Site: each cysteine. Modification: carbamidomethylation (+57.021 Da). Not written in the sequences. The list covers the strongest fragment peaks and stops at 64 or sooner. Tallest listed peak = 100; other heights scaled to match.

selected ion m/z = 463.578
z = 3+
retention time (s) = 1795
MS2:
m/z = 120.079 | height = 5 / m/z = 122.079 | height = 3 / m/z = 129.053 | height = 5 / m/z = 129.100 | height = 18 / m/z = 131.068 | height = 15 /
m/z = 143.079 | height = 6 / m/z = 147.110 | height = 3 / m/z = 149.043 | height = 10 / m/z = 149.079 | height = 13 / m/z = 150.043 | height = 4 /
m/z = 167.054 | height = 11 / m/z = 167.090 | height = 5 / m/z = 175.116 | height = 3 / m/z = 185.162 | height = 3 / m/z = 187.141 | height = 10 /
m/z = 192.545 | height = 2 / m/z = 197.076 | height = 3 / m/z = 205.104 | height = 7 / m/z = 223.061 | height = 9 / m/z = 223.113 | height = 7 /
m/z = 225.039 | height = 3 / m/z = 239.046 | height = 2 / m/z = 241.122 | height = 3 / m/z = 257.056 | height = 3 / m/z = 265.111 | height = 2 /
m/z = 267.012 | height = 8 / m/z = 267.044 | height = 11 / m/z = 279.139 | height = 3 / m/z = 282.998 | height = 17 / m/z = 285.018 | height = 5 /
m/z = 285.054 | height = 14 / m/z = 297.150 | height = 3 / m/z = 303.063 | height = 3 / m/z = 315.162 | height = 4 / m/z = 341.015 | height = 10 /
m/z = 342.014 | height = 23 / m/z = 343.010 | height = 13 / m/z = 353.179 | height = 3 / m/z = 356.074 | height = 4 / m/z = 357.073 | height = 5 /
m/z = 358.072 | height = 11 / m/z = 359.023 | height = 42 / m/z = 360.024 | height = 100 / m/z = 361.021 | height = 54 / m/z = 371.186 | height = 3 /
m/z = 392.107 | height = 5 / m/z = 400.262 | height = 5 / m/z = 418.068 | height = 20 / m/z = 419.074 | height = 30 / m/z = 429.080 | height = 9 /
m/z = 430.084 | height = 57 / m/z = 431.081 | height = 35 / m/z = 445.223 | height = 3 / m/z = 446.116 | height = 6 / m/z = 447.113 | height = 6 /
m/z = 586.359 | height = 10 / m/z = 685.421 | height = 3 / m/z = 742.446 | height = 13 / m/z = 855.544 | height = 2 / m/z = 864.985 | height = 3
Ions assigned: 147.110 y1 | 400.262 y3 | 586.359 y5 | 685.421 y6 | 742.446 y7 | 143.079 b2 | 129.100 y1-18
What it could be:
1. AADEM(+15.99)IGVSVPRK - 0.90
Modifications: oxidation on M5; Elemental formula: C58H101N17O20S; Observed mass: 1387.712 Da

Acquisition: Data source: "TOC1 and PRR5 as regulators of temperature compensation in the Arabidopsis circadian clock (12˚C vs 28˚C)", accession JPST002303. The biological material was derived from Arabidopsis thaliana. Digestion enzyme: trypsin. Data were collected with HCD fragmentation on Orbitrap Exploris 480.